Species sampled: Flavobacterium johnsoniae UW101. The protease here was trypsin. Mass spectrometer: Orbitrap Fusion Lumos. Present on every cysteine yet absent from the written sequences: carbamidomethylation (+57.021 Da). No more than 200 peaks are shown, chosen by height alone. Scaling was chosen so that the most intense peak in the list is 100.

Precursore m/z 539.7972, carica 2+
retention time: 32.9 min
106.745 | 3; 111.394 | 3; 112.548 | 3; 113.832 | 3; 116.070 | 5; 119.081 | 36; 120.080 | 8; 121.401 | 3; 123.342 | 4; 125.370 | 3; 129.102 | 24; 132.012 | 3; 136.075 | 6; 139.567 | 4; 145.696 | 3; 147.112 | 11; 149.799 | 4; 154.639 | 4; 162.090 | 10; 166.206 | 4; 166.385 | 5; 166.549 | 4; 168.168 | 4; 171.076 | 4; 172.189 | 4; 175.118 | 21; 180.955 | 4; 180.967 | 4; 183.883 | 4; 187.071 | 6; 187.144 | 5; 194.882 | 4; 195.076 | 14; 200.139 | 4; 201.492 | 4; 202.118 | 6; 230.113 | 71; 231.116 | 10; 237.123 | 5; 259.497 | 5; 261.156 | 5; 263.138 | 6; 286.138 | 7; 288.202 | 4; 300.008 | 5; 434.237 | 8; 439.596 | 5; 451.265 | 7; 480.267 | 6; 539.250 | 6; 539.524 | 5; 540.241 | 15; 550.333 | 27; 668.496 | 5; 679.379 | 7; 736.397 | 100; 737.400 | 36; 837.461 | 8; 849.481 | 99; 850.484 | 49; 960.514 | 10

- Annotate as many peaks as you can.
  175.118 (y1), 288.202 (y2), 451.265 (y3), 550.333 (y4), 679.379 (y5), 736.397 (y6), 849.481 (y7), 230.113 (b2), 434.237 (y3-NH3), 960.514 (y8-NH3), 480.267 (y8-H2O++), 202.118 (a2), 187.071 (int GE), 263.138 (int VY), 286.138 (int GEV), 136.075 (imm. Y), 231.116 (b2 M+1), 737.400 (y6 M+1), 850.484 (y7 M+1)

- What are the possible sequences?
  - TQIGEVYIR (0.99)